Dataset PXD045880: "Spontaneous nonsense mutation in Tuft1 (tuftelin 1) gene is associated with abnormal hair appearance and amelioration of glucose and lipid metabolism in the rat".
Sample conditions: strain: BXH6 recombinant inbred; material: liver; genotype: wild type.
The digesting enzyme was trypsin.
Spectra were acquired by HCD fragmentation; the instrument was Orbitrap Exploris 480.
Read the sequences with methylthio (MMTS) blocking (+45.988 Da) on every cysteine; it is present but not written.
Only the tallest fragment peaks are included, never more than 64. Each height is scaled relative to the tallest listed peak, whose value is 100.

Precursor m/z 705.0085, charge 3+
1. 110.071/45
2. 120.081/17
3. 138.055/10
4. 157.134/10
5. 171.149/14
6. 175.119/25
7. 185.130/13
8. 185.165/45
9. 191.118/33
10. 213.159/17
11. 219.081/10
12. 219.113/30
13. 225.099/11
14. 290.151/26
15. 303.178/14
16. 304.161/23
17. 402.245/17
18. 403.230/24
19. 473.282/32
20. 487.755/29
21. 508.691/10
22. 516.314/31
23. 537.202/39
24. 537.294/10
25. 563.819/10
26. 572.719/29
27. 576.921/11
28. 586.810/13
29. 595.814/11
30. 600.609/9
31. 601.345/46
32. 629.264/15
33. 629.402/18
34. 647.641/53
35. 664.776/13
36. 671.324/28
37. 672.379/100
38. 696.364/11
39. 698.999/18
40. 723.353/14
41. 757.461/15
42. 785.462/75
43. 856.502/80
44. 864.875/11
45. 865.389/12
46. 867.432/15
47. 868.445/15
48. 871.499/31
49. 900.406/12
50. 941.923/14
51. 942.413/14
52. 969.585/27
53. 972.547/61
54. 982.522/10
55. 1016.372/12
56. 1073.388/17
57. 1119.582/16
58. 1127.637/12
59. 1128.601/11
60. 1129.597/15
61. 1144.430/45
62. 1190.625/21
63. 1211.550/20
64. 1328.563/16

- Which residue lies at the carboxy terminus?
  Arginine, R.

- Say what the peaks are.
  y1 +R (175.119); y2 +Q (303.178); y3 +V (402.245); y4 +A (473.282); y5 +Q (601.345); y6 +A (672.379); y7 +L (785.462); y8 +A (856.502); y9 +L (969.585); b9 (1016.372); b9++ (508.691); b10 +G (1073.388); b10++ (537.202); b11 +A (1144.430); b11++ (572.719); b12++ +L (629.264); b13 +A (1328.563); b13++ (664.776); precursor-H2O+++ (698.999); internal AL-CO (157.134); internal AL (185.130); imm(H) (110.071)

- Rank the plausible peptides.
  CTHWAEGGQGALALAQAVQR
Estimated confidence: almost certain, 99%
Other candidates: none in contention
Looks chimeric with: AFAM[Oxidation]TNQILVER, charge 2, m/z 704.87; its peaks: b2 (219.113); b3 (290.151); y2 (304.161); y3 (403.230); y4 (516.314); y5 (629.402); y6 (757.461); y7 (871.499); y8 (972.547); y9 (1119.582); y10 (1190.625)